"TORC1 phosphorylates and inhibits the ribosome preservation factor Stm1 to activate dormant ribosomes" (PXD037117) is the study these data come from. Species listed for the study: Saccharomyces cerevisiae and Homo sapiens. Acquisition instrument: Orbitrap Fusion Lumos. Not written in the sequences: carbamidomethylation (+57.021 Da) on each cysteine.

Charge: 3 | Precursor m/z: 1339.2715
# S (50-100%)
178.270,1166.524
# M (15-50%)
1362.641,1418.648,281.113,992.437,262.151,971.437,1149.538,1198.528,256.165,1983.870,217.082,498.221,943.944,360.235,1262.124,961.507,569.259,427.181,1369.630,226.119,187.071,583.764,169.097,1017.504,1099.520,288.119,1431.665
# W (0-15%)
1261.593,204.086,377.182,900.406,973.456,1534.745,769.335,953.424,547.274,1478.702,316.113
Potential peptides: no confident match